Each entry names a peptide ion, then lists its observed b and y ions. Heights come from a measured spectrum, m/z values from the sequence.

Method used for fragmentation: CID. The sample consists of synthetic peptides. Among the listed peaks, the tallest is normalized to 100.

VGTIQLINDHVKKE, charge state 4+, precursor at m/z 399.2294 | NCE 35
148.060 1 y1
157.097 1 b2
214.131 1 y5+++
252.163 1 y4++
252.473 1 y6+++
258.145 1 b3
276.155 1 y2
290.487 1 y7+++
320.692 1 y5++
328.182 9 y8+++
365.877 6 y9+++
371.229 8 b4
378.206 2 y6++
404.250 1 y3
408.563 3 y10+++
435.227 48 y7++
440.254 1 b12+++
446.258 1 y11+++
479.940 4 y12+++
482.952 3 b13+++
498.947 19 y13+++
499.287 19 b5
503.319 1 y4
546.296 1 b10++
548.311 100 y9++
612.341 10 y10++
612.372 10 b6
640.378 1 y5
668.883 1 y11++
719.407 1 y12++
725.456 1 b7
755.405 1 y6
839.499 1 b8
869.448 1 y7

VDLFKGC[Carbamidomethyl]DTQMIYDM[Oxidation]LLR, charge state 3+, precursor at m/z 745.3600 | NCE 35
215.103 1 b2
288.203 8 y2
302.179 2 b5++
328.187 3 b3
330.689 1 b6++
332.178 2 y5++
401.287 7 y3
410.705 2 b7++
413.710 10 y6++
468.218 5 b8++
470.252 6 y7++
475.255 7 b4
518.742 7 b9++
535.772 13 y8++
548.323 9 y4
582.771 13 b10++
603.350 13 b5
648.292 61 b11++
650.325 21 y10++
660.372 21 b6
663.349 46 y5
704.834 56 b12++
707.839 11 y11++
786.365 18 b13++
816.365 8 y13++
826.413 100 y6
843.879 12 b14++
917.396 20 b15++
935.429 12 b8
939.497 50 y7
953.947 29 y15++
973.938 18 b16++
1036.477 7 b9
1068.002 7 y17++
1070.537 21 y8
1164.535 8 b10
1295.576 9 b11
1299.644 1 y10
1408.660 4 b12
1571.723 1 b13

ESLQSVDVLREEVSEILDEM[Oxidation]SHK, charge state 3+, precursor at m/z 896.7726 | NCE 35
284.172 2 y2
324.145 1 y5++
330.166 3 b3
371.204 3 y3
438.200 2 y7++
458.225 2 b4
494.742 2 y8++
518.239 5 y4
545.257 1 b5
559.263 2 y9++
564.306 2 b10++
602.779 7 y10++
644.325 4 b6
647.282 17 y5
652.314 6 y11++
693.349 8 b12++
716.835 2 y12++
742.883 10 b13++
759.352 5 b7
762.309 42 y6
781.356 10 y13++
786.399 5 b14++
850.921 5 b15++
858.420 6 b8
859.407 6 y14++
875.393 100 y7
907.463 4 b16++
915.949 9 y15++
965.483 18 y16++
971.504 4 b9
988.477 17 y8
1021.518 4 b18++
1022.996 35 y17++
1072.531 19 y18++
1086.039 2 b19++
1116.047 48 y19++
1127.605 5 b10
1159.557 2 b20++
1180.076 6 y20++
1203.073 2 b21++
1204.551 22 y10
1236.618 6 y21++
1256.648 3 b11
1271.603 12 b22++
1303.620 5 y11
1385.691 5 b12
1432.662 1 y12
1484.759 6 b13
1561.705 1 y13
1571.791 1 b14
1700.834 2 b15
1813.918 1 b16

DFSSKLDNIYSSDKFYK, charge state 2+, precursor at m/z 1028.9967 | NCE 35
310.176 3 y2
350.135 1 b3
437.167 2 b4
454.211 1 b8++
457.245 14 y3
519.251 1 y8++
565.262 6 b5
585.340 26 y4
592.285 1 b10++
678.346 18 b6
679.317 5 b12++
690.328 1 y11++
700.366 6 y5
736.831 1 b13++
746.870 4 y12++
787.398 9 y6
793.373 41 b7
810.917 11 y13++
854.433 17 y14++
874.412 45 b15++
874.430 45 y7
897.949 27 y15++
907.416 13 b8
955.944 19 b16++
971.483 100 y16++
1020.500 17 b9
1037.494 29 y8
1150.578 13 y9
1183.563 12 b10
1264.621 57 y10
1270.595 5 b11
1357.627 5 b12
1379.648 43 y11
1472.654 28 b13
1492.732 41 y12
1600.749 11 b14
1620.827 4 y13
1707.859 2 y14
1747.817 5 b15
1794.891 1 y15
1910.881 1 b16

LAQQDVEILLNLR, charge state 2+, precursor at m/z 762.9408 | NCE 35
288.203 12 y2
313.187 7 b3
371.253 1 y6++
402.246 62 y3
441.246 8 b4
485.308 1 y8++
515.330 100 y4
556.273 15 b5
628.414 94 y5
655.341 23 b6
670.880 47 y11++
706.399 7 y12++
741.498 51 y6
784.384 16 b7
870.541 98 y7
897.468 43 b8
969.609 40 y8
1010.552 53 b9
1084.636 44 y9
1123.636 34 b10
1212.695 38 y10
1237.679 9 b11
1340.753 3 y11
1350.763 8 b12
1411.790 1 y12

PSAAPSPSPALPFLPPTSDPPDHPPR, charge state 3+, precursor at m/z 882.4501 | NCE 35
253.645 1 y4++
256.129 1 b3
272.172 1 y2
311.159 1 y5++
327.166 6 b4
359.685 1 y6++
369.224 4 y3
408.212 23 y7++
424.219 1 b5
506.283 14 y4
509.241 1 y9++
511.251 2 b6
608.291 2 y11++
608.304 2 b7
621.310 1 y5
656.818 47 y12++
695.336 2 b8
713.360 2 y13++
718.363 2 y6
792.389 1 b9
815.416 29 y7
835.420 14 y15++
863.426 4 b10
927.481 1 y17++
930.443 1 y8
976.007 3 y18++
976.510 16 b11
1017.475 1 y9
1019.523 1 y19++
1068.050 10 y20++
1073.563 1 b12
1111.566 3 y21++
1118.522 1 y10
1139.063 5 b23++
1160.092 100 y22++
1187.589 1 b24++
1195.611 5 y23++
1215.575 6 y11
1220.631 7 b13
1231.129 3 y24++
1274.645 2 y25++
1312.628 24 y12
1333.715 30 b14
1425.712 1 y13
1430.768 1 b15
1572.781 1 y14
1628.868 1 b17
1669.833 2 y15
1715.900 1 b18
1782.917 1 y16
1830.927 10 b19
1853.954 1 y17
1951.007 1 y18

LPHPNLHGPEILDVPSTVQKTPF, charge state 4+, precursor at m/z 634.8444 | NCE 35
211.144 1 b2
223.132 1 b4++
246.644 1 y4++
263.139 18 y2
280.153 1 b5++
310.674 2 y5++
348.203 1 b3
360.208 2 y6++
364.187 1 y3
402.552 1 b11+++
405.224 1 b7++
410.732 2 y7++
433.735 1 b8++
440.247 1 b12+++
445.256 1 b4
454.248 1 y8++
482.262 1 b9++
492.282 7 y4
502.774 9 y9++
511.612 3 b14+++
543.963 9 b15+++
546.783 1 b10++
552.308 3 y10++
559.299 1 b5
603.325 5 b11++
606.656 5 b17+++
609.822 1 y11++
620.340 27 y5
622.332 9 y17+++
659.867 2 b12++
660.026 2 y18+++
666.364 1 y12++
672.383 1 b6
682.365 7 b19+++
698.041 1 y19+++
717.380 16 b13++
719.409 6 y6
722.906 1 y13++
725.064 14 b20+++
730.392 1 y20+++
758.746 100 b21+++
766.915 64 b14++
776.078 1 y21+++
791.097 2 b22+++
808.429 1 y22+++
809.442 2 b7
815.441 1 b15++
820.456 2 y7
858.957 3 b16++
864.464 1 y16++
866.463 1 b8
907.488 2 y8
909.481 13 b17++
959.015 4 b18++
963.516 1 b9
989.536 1 y18++
1004.541 1 y9
1023.044 3 b19++
1046.557 1 y19++
1087.092 1 b20++
1092.558 1 b10
1103.609 1 y10
1205.643 1 b11
1318.727 1 b12